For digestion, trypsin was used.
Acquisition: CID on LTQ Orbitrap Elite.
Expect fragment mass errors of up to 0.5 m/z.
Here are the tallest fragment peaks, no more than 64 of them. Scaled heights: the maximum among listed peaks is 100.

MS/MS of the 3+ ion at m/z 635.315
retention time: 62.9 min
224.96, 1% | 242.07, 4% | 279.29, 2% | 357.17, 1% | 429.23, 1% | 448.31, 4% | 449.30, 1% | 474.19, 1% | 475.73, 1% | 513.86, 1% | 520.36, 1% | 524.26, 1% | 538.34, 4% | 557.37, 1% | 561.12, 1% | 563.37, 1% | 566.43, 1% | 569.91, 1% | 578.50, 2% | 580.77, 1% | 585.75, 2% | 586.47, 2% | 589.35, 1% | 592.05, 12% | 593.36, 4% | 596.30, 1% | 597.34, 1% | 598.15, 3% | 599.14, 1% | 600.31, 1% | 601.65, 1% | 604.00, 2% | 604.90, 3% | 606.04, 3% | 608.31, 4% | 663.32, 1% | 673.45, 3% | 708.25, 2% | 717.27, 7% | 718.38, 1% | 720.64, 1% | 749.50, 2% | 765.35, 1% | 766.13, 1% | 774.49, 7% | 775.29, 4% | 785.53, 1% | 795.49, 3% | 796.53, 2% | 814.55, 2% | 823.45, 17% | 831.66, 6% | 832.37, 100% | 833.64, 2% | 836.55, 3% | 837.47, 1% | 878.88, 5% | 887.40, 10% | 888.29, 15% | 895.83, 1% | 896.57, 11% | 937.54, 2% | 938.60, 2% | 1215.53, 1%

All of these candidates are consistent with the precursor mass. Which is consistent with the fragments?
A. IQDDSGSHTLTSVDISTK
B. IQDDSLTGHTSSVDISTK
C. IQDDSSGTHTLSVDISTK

Candidate B. Looking at matched b and y ions, we get 14 for A, 16 for B and 14 for C.

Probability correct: 99%
Annotation:
b2 242.07
y4 448.31
y4+i 449.30
y17-H2O³⁺ or y17-NH3³⁺ 592.05
y13²⁺ 673.45
y14²⁺ 717.27
y15²⁺ 774.49
y16²⁺ 832.37
y8 836.55
y8+i 837.47
y17-NH3²⁺ or y17-H2O²⁺ 887.40
y9 937.54